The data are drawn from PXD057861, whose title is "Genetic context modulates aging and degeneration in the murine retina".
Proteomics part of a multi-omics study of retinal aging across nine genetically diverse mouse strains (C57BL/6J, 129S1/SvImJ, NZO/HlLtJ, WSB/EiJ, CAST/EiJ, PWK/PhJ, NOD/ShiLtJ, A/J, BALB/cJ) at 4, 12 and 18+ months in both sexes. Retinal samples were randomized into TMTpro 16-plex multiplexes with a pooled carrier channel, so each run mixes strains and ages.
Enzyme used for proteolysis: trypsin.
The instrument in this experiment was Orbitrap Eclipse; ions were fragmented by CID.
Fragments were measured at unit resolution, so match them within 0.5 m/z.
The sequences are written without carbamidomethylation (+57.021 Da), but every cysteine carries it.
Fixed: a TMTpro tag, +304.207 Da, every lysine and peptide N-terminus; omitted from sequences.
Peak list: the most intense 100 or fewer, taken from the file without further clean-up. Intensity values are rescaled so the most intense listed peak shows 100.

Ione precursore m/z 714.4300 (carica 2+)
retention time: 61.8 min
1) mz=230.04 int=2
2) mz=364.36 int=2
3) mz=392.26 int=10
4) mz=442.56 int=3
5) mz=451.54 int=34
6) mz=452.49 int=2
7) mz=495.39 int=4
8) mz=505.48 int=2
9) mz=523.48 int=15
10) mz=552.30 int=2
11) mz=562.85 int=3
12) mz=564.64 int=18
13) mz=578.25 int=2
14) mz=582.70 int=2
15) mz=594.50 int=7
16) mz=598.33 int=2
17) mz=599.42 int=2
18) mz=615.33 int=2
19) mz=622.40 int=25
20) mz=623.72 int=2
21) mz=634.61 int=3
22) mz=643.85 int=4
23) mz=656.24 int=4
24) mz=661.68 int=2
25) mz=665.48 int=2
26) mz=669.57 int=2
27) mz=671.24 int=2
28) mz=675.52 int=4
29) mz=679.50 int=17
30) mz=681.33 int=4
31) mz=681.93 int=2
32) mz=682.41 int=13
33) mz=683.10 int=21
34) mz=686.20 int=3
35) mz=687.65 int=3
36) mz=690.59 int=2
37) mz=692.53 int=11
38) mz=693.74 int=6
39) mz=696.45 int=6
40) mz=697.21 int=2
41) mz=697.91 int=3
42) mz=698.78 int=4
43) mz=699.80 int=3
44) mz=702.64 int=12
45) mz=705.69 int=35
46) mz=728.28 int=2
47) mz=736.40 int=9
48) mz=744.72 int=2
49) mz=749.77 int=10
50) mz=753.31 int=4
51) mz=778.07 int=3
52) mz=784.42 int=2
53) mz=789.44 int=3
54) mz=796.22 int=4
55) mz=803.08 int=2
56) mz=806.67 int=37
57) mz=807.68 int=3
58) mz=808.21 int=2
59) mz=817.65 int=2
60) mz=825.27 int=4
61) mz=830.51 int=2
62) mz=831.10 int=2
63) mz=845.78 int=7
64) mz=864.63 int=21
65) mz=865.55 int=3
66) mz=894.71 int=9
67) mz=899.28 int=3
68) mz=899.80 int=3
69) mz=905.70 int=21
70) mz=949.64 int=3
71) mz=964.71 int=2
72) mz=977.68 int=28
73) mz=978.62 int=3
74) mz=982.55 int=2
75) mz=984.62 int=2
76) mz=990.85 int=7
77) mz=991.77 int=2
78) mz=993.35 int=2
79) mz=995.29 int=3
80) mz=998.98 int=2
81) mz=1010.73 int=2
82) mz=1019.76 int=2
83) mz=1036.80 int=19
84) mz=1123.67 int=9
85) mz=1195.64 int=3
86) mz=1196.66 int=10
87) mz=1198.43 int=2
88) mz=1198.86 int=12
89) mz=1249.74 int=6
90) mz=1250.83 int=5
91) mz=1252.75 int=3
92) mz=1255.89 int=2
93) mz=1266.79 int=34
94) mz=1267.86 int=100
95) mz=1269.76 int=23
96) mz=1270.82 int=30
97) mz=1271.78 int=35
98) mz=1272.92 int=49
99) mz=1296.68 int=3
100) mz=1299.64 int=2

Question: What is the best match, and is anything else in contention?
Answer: SMVGGQLK 99%

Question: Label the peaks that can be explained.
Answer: 806.67 y5+, 705.69 precursor-H2O++, 451.54 y1+, 977.68 b7+, 622.40 b3+, 905.70 y6+, 864.63 b6+, 1036.80 y7+, 564.64 y2+, 679.50 b4+, 523.48 b2+, 692.53 y3+, 749.77 y4+, 392.26 b1+, 736.40 b5+, 594.50 a3+, 495.39 a2+, 675.52 y3-NH3+, 978.62 b7+ iso1, 807.68 y5+ iso1, 865.55 b6+ iso1, 505.48 b2-H2O+, 452.49 y1+ iso1, 364.36 a1+

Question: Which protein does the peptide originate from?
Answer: Complexin-3 (Cplx3, Q8R1B5), residues 7 to 14.

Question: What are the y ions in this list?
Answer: y1, y2, y3, y4, y5, y6 and y7.

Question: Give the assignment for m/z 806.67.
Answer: That's y5+ at m/z 806.67, in other words the last 5 residues (GGQLK), charge 1+.

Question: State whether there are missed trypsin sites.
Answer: Count: 0.